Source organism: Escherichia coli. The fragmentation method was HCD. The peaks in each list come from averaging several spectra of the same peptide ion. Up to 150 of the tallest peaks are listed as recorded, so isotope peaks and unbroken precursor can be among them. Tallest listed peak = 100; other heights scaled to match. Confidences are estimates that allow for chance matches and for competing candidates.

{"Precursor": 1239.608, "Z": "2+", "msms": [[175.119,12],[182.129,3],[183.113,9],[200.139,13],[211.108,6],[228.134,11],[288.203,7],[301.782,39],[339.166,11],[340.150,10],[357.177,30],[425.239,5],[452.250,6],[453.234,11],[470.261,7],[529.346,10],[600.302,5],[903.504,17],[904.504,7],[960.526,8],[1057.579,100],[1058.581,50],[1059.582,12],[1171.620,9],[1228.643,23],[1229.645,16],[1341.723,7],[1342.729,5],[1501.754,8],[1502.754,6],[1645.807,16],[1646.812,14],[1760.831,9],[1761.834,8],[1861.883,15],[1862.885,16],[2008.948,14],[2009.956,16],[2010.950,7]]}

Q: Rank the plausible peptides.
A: {"QVEIFTDGSC(+57.02)LGNPGPGGYGAILR": "near certain"}

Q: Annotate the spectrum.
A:
1057.579 y11
1058.581 y11+i
357.177 b3
1228.643 y13
903.504 y9
1229.645 y13+i
1862.885 y19+i
1645.807 y17
2009.956 y20+i
1861.883 y19
2008.948 y20
1646.812 y17+i
200.139 a2
1059.582 y11+2i
175.119 y1
339.166 b3-18
228.134 b2
453.234 b4-17
340.150 b3-17
529.346 y5
1760.831 y18
1171.620 y12
1761.834 y18+i
960.526 y10
1501.754 y15
470.261 b4
2010.950 y20+2i
288.203 y2
904.504 y9+i
1341.723 y14
452.250 b4-18
1502.754 y15+i
211.108 b2-17
600.302 b5-17
1342.729 y14+i

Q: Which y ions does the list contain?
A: y1, y2, y5, y9, y10, y11, y12, y13, y14, y15, y17, y18, y19 and y20.

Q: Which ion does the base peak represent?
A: Ion: y11. m/z: 1057.579. Corresponds to the last 11 residues (PGPGGYGAILR), charge 1+.